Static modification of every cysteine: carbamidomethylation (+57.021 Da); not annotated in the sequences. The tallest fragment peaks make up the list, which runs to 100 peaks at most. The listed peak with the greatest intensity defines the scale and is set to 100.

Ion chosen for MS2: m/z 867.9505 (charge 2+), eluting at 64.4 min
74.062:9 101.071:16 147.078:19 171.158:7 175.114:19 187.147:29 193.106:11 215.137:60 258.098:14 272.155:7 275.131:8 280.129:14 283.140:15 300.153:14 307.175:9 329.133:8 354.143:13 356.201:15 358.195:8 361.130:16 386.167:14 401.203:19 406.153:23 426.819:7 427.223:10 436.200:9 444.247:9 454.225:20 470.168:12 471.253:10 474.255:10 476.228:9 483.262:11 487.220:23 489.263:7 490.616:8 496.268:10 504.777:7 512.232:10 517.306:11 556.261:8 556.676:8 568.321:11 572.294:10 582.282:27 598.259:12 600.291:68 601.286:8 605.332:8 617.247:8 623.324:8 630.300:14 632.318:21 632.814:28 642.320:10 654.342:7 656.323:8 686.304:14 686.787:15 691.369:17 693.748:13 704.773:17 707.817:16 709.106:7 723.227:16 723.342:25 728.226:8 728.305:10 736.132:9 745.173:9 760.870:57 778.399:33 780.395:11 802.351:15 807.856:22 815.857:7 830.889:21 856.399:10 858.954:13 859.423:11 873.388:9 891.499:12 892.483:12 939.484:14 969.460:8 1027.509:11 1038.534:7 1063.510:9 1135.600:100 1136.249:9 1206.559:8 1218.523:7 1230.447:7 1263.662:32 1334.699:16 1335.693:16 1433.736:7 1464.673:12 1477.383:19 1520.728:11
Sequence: TIGEAQPFLSSSTLQR (0.99)
Share of listed intensity explained: 35% | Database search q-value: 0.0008 | Protein match: dolichyl-phosphooligosaccharide-protein glycotransferase (stt3, I3R4Y8) | Protein positions: 377-392 | Organism: Haloferax mediterranei | Residues the ladder does not order: T1-I2, P7-L9, T13-Q15
Peak identities: y10 (1135.60) | b6 (600.29) | b2 (215.14) | y7 (778.40) | y11 (1263.66) | b6-18 (582.28) | b5-18 (454.23) | b4 (401.20) | y1 (175.11) | y6 (691.37) | y12 isotope (1335.69) | y12 (1334.70) | Q immonium (101.07) | int. IGE (300.15) | b9-18 (939.48) | int. GEAQ (386.17) | parent-18^2 (858.95) | y4 (517.31) | b10-17 (1027.51) | y11-18^2 (623.32) | b3 (272.16)

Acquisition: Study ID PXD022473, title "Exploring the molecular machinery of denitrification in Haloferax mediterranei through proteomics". The sample was obtained from Haloferax mediterranei ATCC 33500. Protein cleavage by trypsin. Fragmentation = CID.